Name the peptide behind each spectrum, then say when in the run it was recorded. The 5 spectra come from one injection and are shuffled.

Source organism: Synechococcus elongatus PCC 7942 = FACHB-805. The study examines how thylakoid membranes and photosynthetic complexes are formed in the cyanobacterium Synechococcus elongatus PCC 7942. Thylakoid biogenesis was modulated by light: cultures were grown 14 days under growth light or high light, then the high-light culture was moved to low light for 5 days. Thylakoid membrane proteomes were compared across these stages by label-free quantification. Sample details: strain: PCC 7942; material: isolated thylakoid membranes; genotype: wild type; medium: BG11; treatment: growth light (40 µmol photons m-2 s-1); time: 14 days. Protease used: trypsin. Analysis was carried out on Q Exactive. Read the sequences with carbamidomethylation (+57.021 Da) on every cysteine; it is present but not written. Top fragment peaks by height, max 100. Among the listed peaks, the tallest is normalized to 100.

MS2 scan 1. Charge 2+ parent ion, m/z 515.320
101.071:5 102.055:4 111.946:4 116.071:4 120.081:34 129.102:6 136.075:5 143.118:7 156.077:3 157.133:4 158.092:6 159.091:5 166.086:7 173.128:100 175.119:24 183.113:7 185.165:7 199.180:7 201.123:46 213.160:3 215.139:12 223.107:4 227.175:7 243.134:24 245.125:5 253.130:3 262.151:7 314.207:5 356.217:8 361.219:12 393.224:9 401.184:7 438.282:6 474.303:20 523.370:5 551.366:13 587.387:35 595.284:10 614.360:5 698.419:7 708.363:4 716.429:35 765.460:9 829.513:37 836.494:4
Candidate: SLLELLVSR - firm, 99%
Identified fragments: 175.119 (y1) | 262.151 (y2) | 361.219 (y3) | 474.303 (y4) | 587.387 (y5) | 716.429 (y6) | 829.513 (y7) | 201.123 (b2) | 314.207 (b3) | 158.092 (y1-17) | 245.125 (y2-17) | 698.419 (y6-18) | 183.113 (b2-18) | 173.128 (a2) | 185.165 (int. LV-28) | 199.180 (int. LL-28) | 213.160 (int. LV) | 215.139 (int. LE-28) | 227.175 (int. LL) | 243.134 (int. LE) | 356.217 (int. LLE) | 102.055 (imm(E))
Eluted at 67.5 min

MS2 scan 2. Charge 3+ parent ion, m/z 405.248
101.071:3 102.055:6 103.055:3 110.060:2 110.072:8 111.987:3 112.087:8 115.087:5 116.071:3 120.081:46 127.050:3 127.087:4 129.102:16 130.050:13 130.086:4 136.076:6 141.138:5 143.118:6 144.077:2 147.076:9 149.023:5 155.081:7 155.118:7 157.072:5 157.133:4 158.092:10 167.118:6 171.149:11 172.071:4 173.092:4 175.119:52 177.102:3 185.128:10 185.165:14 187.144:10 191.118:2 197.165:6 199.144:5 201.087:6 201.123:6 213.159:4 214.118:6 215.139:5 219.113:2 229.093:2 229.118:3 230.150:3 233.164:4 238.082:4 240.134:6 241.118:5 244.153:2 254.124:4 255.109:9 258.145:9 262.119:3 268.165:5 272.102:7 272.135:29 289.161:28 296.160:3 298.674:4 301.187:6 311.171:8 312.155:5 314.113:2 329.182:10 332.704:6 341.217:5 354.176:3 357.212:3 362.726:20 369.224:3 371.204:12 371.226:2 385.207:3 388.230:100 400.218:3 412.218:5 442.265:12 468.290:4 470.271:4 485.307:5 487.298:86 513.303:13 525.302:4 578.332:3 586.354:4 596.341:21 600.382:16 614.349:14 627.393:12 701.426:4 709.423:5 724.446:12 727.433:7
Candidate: KEALATLVVNR - firm, 99%
Identified fragments: 175.119 (y1) | 289.161 (y2) | 388.230 (y3) | 487.298 (y4) | 244.153 (y4^2) | 600.382 (y5) | 701.426 (y6) | 258.145 (b2) | 329.182 (b3) | 442.265 (b4) | 513.303 (b5) | 614.349 (b6) | 727.433 (b7) | 158.092 (y1-17) | 272.135 (y2-17) | 371.204 (y3-17) | 470.271 (y4-17) | 240.134 (b2-18) | 241.118 (b2-17) | 311.171 (b3-18) | 312.155 (b3-17) | 596.341 (b6-18) | 298.674 (b6-18^2) | 709.423 (b7-18) | 230.150 (a2) | 301.187 (a3) | 485.307 (a5) | 586.354 (a6) | 155.081 (int. AT-18) | 157.133 (int. AL-28) | 171.149 (int. VV-28) | 173.092 (int. AT) | 185.128 (int. AL) | 185.165 (int. LV-28) | 187.144 (int. TL-28) | 199.144 (int. VV) | 201.087 (int. EA) | 213.159 (int. LV) | 214.118 (int. VN) | 215.139 (int. TL) | 357.212 (int. ALAT) | 385.207 (int. EALA) | 102.055 (imm(E)) | 112.087 (imm(R-17))
Eluted at 40.6 min

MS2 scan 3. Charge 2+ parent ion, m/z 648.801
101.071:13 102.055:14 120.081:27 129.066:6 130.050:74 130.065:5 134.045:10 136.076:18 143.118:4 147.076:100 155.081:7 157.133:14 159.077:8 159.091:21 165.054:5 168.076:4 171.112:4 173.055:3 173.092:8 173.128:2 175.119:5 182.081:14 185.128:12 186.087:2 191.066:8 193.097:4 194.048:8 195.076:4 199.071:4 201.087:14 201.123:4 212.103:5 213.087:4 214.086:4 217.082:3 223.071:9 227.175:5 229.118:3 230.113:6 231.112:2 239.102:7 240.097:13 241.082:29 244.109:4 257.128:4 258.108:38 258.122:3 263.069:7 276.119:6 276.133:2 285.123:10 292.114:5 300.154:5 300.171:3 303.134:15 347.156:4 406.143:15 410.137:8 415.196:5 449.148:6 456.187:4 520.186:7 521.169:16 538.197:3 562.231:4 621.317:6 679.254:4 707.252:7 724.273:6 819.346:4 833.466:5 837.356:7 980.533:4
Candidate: QFM[Oxidation]DWLIAEQ - firm, 99%
Identified fragments: 147.076 (y1) | 276.119 (y2) | 347.156 (y3) | 276.133 (b2) | 538.197 (b4) | 724.273 (b5) | 837.356 (b6) | 129.066 (y1-18) | 130.050 (y1-17) | 258.108 (y2-18) | 258.122 (b2-18) | 406.143 (b3-17) | 520.186 (b4-18) | 521.169 (b4-17) | 707.252 (b5-17) | 819.346 (b6-18) | 101.071 (a1) | 157.133 (int. IA-28) | 173.092 (int. AE-28) | 185.128 (int. IA) | 201.087 (int. AE) | 227.175 (int. LI) | 263.069 (int. M[Oxidation]D) | 300.171 (int. WL) | 410.137 (int. FM[Oxidation]D) | 415.196 (int. DWL) | 449.148 (int. M[Oxidation]DW) | 562.231 (int. M[Oxidation]DWL) | 102.055 (imm(E)) | 120.081 (imm(F)) | 159.091 (imm(W))
Eluted at 70.4 min

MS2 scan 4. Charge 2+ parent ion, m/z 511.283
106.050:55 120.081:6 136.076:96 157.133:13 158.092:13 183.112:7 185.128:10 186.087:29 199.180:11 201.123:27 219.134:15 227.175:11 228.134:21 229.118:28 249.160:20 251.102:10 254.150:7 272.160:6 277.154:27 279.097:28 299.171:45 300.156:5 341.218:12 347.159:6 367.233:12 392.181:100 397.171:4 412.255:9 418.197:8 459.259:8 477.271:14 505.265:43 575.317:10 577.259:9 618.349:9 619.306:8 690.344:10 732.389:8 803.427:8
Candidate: IDYLINALS - firm, 99%
Identified fragments: 106.050 (y1) | 219.134 (y2) | 229.118 (b2) | 392.181 (b3) | 505.265 (b4) | 618.349 (b5) | 732.389 (b6) | 803.427 (b7) | 272.160 (y3-18) | 201.123 (a2) | 477.271 (a4) | 157.133 (int. AL-28) | 158.092 (int. NA-28) | 185.128 (int. AL) | 186.087 (int. NA) | 199.180 (int. LI-28) | 227.175 (int. LI) | 228.134 (int. IN) | 249.160 (int. YL-28) | 251.102 (int. DY-28) | 277.154 (int. YL) | 279.097 (int. DY) | 299.171 (int. INA) | 341.218 (int. LIN) | 412.255 (int. LINA) | 136.076 (imm(Y))
Eluted at 69.8 min

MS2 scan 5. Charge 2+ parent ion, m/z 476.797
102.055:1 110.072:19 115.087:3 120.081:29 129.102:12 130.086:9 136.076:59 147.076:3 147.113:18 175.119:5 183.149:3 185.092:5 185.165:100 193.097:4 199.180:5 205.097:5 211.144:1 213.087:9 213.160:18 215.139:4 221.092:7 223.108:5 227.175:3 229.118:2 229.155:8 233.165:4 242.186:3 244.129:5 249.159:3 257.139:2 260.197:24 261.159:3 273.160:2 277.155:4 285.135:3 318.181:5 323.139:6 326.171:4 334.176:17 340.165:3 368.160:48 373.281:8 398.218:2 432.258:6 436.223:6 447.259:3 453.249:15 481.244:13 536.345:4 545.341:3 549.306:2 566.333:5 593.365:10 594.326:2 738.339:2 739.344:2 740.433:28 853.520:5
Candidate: VIFGYLLK - firm, 99%
Identified fragments: 147.113 (y1) | 260.197 (y2) | 373.281 (y3) | 536.345 (y4) | 593.365 (y5) | 740.433 (y6) | 853.520 (y7) | 213.160 (b2) | 129.102 (y1-18) | 130.086 (y1-17) | 242.186 (y2-18) | 185.165 (a2) | 193.097 (int. GY-28) | 199.180 (int. LL-28) | 205.097 (int. FG) | 221.092 (int. GY) | 227.175 (int. LL) | 233.165 (int. IF-28) | 249.159 (int. YL-28) | 261.159 (int. IF) | 277.155 (int. YL) | 318.181 (int. IFG) | 334.176 (int. GYL) | 368.160 (int. FGY) | 447.259 (int. GYLL) | 481.244 (int. IFGY) | 120.081 (imm(F)) | 136.076 (imm(Y))
Eluted at 61.2 min